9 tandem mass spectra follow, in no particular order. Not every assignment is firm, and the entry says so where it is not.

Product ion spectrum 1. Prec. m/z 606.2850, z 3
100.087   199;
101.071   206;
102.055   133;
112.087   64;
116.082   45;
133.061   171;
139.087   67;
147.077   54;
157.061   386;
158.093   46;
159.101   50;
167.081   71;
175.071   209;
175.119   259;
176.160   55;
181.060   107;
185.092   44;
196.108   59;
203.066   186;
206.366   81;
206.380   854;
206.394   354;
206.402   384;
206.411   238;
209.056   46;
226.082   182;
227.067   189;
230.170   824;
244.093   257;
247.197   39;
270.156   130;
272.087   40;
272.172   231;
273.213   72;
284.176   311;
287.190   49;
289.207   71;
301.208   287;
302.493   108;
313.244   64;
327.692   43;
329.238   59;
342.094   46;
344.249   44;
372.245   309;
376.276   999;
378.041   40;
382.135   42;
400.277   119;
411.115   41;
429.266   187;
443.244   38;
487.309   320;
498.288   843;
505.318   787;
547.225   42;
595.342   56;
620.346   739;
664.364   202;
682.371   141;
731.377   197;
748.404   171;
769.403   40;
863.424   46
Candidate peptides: {"[TMT6plex]-AAGS[Phospho]PSSSDQDEK[TMT6plex]": "high"}
Marked peaks:
101.071 → immonium Q
102.055 → immonium E
147.077 → SS-CO internal
157.061 → SS-H2O internal
167.081 → PS-H2O internal
175.071 → SS internal
185.092 → PS internal
203.066 → SD internal
230.170 → intact tag
244.093 → DQ internal
273.213 → a1
301.208 → b1
344.249 → a2
372.245 → b2
376.276 → y1
429.266 → b3
487.309 → y2-H2O
498.288 → b4-H3PO4
505.318 → y2
595.342 → b5-H3PO4
620.346 → y3
682.371 → b6-H3PO4
731.377 → y4-NH3
748.404 → y4
769.403 → b7-H3PO4
863.424 → y5

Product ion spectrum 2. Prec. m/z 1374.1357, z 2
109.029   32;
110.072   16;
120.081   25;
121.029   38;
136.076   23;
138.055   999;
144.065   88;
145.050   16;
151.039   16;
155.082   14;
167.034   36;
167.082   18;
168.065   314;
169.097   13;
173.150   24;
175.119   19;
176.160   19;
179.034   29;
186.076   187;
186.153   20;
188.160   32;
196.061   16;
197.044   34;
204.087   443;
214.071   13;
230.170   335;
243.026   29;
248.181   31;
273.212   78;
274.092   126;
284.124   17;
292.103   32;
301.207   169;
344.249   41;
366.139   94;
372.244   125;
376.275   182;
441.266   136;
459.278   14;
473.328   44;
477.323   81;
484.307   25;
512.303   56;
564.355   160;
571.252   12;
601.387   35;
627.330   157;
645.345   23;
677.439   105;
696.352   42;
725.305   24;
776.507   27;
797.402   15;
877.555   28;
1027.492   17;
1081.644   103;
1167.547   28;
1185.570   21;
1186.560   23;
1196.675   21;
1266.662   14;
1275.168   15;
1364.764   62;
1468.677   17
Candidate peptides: no confident match

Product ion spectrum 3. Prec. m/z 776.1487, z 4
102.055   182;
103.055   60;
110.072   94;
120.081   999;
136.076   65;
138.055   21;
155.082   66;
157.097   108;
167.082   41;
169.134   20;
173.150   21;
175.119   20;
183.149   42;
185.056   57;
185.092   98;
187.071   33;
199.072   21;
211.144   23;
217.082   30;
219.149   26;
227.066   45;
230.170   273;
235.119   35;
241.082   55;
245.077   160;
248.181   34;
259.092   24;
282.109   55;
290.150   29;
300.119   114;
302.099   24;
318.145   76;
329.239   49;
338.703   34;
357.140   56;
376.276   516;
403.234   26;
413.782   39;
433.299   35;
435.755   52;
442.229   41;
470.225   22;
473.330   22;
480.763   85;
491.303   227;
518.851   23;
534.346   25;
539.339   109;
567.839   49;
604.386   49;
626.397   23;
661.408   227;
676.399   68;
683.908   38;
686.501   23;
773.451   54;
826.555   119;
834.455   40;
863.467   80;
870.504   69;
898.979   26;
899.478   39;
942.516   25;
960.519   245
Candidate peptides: {"[TMT6plex]-VK[TMT6plex]AS[Phospho]PITNDGEDEFVPSDGLDK[TMT6plex] with an M+1 precursor": "very high"}
Marked peaks:
102.055 → immonium E
120.081 → immonium F
157.097 → PS-CO internal
167.082 → PS-H2O internal
183.149 → PI-CO internal
185.092 → PS internal
187.071 → GE internal
211.144 → PI internal
217.082 → ED-CO internal
227.066 → ED-H2O internal
230.170 → intact tag
245.077 → ED internal
282.109 → PSD-H2O internal
300.119 → PSD internal
302.099 → DGE internal
329.239 → b1
357.140 → PSDG internal
376.276 → y1
413.782 → b4-H3PO4^2
470.225 → PSDGL internal
480.763 → y7^2
491.303 → y2
518.851 → b6-H3PO4^2
567.839 → b6^2
604.386 → y3
626.397 → b8-H3PO4^2
661.408 → y4
683.908 → b9-H3PO4^2
686.501 → b2
826.555 → b4-H3PO4
834.455 → b12-H3PO4^2
863.467 → y6
898.979 → b13-H3PO4^2
899.478 → b13-H3PO4^2 13C
942.516 → y7-H2O
960.519 → y7

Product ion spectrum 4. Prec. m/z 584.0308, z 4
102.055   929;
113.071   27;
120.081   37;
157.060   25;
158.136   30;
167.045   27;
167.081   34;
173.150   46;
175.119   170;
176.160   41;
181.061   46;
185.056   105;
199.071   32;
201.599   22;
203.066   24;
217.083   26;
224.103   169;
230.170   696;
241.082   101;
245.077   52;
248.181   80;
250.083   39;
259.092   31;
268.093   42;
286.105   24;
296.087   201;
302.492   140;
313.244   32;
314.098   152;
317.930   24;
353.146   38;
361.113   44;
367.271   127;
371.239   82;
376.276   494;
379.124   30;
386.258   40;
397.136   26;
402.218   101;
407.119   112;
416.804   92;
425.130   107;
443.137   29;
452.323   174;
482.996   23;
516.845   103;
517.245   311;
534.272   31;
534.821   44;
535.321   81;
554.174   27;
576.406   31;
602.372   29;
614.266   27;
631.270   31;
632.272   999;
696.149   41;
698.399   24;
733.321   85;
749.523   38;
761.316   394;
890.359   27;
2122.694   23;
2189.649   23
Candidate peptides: {"[TMT6plex]-GDDDEES[Phospho]DEEAVK[TMT6plex]K[TMT6plex]": "very high"}
Marked peaks:
102.055 → immonium E
230.170 → intact tag
367.271 → y2^2
376.276 → y1
402.218 → b2
416.804 → y3^2
452.323 → y4^2
516.845 → y5^2
517.245 → b3
614.266 → b4-H2O
632.272 → b4
733.321 → a5
761.316 → b5
890.359 → b6

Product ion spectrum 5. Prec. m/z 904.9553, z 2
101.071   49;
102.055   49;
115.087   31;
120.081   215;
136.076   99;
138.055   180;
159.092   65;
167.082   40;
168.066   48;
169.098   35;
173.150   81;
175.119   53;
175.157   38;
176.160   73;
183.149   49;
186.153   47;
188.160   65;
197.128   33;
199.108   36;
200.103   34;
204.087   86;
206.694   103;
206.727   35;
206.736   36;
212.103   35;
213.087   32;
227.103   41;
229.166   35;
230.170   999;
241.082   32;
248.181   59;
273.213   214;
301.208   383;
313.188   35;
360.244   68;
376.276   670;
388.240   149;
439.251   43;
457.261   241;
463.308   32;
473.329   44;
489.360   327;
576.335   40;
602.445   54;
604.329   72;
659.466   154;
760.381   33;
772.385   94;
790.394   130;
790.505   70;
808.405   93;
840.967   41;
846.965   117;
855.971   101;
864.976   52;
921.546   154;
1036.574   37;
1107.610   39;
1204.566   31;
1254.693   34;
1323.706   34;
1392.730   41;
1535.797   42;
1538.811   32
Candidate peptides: {"[TMT6plex]-ASS[Phospho]FADMMGILK[TMT6plex]": "very high"}
Marked peaks:
120.081 → immonium F
230.170 → intact tag
273.213 → a1
301.208 → b1
360.244 → a2
376.276 → y1
388.240 → b2
457.261 → b3-H3PO4
489.360 → y2
602.445 → y3
604.329 → b4-H3PO4
659.466 → y4
790.394 → b6-H3PO4
790.505 → y5
855.971 → precursor-H3PO4^2
921.546 → y6
1036.574 → y7
1107.610 → y8
1323.706 → y10-H3PO4

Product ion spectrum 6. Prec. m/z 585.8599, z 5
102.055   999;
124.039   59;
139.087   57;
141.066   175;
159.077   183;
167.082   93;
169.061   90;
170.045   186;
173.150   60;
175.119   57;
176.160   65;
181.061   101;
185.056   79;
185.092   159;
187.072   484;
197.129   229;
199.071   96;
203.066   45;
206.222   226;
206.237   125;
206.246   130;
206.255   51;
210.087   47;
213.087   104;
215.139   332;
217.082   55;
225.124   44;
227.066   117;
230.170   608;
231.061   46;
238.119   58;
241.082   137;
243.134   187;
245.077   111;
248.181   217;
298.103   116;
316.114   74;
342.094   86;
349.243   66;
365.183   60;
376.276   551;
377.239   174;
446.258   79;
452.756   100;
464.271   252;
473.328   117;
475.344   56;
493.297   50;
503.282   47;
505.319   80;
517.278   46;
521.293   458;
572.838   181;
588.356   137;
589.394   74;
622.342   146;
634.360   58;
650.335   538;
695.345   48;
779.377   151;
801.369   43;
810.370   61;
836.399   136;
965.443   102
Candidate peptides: not identified

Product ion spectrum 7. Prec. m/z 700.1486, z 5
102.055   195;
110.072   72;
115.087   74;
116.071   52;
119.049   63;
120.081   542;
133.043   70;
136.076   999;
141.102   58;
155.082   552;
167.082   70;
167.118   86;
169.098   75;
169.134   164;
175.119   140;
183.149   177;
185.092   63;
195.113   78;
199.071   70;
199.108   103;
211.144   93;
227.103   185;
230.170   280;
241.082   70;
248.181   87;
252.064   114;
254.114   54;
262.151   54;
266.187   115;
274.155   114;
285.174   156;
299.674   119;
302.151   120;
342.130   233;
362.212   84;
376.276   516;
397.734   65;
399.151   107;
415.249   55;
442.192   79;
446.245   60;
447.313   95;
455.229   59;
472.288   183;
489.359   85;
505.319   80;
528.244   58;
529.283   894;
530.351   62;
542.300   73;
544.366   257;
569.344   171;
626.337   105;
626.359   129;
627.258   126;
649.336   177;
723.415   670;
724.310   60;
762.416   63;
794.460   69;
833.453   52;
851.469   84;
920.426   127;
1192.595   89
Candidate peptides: not identified

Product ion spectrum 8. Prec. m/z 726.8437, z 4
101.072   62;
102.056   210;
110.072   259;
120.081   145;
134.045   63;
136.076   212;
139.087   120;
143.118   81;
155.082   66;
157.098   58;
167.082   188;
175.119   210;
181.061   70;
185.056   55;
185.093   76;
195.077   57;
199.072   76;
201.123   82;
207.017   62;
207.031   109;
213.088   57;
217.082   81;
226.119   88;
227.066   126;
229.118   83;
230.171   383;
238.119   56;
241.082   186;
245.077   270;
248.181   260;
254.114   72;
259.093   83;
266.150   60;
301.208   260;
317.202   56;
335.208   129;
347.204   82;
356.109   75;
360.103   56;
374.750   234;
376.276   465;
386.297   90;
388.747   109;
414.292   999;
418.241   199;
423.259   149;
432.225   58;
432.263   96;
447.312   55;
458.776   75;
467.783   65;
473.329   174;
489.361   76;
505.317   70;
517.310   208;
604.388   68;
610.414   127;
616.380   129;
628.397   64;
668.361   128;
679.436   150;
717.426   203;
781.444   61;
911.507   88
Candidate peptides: no peptide assigned

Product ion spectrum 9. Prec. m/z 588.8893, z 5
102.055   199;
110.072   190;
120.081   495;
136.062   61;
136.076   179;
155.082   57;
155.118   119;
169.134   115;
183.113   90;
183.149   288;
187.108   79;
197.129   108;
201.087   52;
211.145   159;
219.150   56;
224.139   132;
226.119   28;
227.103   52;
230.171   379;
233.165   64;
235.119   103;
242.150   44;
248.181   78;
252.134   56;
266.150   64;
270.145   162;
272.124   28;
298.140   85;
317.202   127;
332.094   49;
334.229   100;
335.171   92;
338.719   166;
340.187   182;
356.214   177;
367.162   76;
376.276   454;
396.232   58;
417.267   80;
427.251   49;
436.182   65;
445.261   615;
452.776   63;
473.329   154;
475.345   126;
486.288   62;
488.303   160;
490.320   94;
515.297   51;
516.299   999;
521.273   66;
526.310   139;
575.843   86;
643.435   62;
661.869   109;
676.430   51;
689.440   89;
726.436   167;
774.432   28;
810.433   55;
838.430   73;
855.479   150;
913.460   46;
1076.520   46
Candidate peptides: not identified

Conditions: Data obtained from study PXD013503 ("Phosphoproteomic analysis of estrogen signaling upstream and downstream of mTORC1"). Sample: Homo sapiens. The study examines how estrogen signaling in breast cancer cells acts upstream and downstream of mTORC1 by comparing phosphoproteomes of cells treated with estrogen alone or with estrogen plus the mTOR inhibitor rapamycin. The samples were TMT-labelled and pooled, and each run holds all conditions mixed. The data come from Q Exactive.